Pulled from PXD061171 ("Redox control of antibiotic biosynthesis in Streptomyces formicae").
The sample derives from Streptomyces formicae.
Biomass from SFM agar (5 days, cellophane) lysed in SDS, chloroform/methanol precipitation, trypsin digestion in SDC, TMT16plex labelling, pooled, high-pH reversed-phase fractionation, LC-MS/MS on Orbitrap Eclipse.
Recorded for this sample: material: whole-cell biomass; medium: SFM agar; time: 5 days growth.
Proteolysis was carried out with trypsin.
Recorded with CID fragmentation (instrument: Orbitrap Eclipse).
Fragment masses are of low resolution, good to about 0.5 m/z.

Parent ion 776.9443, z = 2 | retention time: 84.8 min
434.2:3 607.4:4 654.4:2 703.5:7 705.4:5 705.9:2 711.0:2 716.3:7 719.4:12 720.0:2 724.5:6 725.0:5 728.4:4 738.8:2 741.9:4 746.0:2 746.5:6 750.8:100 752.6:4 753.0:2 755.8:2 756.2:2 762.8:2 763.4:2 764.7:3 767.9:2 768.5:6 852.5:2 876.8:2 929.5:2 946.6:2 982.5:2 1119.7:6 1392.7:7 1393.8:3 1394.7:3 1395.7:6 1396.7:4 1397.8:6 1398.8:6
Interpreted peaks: b1 at 434.2 | y6 at 607.4 | b10²⁺ at 719.4 | y7-NH3 at 746.5 | b5-NH3 at 929.5 | b5 at 946.6 | y10 at 1119.7
Ranked matches: {"[+304.2071]-EGWLRPPSPLP": "99%"}
PTMs: a TMTpro tag on the N-terminus | Calculated mass: 1551.8734 Da | Precursor error: +0.4 ppm | Intensity explained: 14% | Bonds covered: 3 of 10 | Protein: Putative integral membrane protein (KY5_4295c, A0A291QCX0) | Protein's organism: Streptomyces formicae | Measured neutral mass: 1551.874 Da